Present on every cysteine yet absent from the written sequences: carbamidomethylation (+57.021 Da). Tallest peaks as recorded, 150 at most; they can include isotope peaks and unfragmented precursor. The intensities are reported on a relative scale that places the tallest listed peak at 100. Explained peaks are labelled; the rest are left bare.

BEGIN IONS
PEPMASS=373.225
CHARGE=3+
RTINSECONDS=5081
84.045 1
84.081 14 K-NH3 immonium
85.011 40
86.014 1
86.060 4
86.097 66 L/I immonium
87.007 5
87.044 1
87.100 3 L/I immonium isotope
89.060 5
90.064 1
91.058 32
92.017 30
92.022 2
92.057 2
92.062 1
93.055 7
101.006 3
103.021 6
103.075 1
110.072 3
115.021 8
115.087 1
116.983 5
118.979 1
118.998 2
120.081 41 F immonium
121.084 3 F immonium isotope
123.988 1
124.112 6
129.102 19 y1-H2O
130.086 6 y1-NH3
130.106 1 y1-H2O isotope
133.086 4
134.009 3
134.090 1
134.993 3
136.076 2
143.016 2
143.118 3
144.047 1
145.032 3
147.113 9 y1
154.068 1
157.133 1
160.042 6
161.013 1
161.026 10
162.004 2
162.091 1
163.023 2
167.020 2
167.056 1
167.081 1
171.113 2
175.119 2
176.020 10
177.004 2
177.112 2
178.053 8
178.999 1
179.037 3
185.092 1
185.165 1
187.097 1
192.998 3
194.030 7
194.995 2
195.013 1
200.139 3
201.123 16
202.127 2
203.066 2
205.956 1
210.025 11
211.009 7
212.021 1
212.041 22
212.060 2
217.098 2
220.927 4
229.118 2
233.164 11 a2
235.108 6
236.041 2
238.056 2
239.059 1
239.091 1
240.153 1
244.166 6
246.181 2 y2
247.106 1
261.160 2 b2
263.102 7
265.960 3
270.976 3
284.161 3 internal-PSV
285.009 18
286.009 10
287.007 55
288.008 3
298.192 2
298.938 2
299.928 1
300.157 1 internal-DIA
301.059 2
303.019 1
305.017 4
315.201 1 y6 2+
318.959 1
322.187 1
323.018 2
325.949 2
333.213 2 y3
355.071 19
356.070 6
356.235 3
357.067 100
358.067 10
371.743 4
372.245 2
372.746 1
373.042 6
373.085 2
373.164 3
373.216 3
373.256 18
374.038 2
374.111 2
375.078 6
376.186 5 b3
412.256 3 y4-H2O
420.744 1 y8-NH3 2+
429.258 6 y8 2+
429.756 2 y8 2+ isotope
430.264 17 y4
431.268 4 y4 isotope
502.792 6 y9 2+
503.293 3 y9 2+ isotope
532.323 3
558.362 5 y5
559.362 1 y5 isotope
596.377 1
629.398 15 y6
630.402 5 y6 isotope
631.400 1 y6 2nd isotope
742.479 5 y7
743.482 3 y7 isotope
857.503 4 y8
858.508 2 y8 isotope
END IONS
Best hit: LFDIAKPSVK [high]
Modifications: none | Molecular formula: C53H88N12O14 | Intensity explained: 29% | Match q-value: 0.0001 | Protein match: Cleavage stimulation factor subunit 1 (CstF50, Q9V9V0) | Residues: 192-201 | Taxon: Drosophila melanogaster

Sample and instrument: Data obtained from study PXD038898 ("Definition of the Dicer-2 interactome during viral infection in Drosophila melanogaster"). The sample analysed here came from Drosophila melanogaster. Whole flies lysed, anti-GFP immunoprecipitation (uMACS), methanol/ammonium acetate precipitation, reduction-alkylation, trypsin digestion; nanoLC C18 reversed-phase, Q Exactive Plus, positive mode DDA, HCD; spectral counting. Recorded for this sample: material: whole adult flies; extract: anti-GFP immunoprecipitate. Proteins were cut into peptides with trypsin.